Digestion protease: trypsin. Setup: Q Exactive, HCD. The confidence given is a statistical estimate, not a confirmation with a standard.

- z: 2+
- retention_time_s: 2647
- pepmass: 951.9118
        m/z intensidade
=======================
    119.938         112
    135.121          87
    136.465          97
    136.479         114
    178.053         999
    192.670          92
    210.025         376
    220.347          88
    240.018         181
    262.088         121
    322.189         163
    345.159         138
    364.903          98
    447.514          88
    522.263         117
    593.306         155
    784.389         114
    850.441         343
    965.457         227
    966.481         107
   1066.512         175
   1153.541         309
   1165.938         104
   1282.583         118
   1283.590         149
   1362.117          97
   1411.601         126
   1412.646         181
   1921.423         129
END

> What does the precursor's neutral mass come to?
1901.809 Da [(m/z − 1.00728) × 2].

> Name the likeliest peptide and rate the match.
VMNM[Oxidation]EESTN[Deamidated]GSLAAEFR (high, 95%)

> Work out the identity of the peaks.
y2 322.19
b3 345.16
y4 522.26
y5 593.31
y8 850.44
y9 965.46
y10 1066.51
y11 1153.54
y12 1282.58
y12 13C 1283.59

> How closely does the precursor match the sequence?
m/z calculated: 951.9140. Resulting error: -2.4 ppm.

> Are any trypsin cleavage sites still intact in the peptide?
Missed cleavages: none.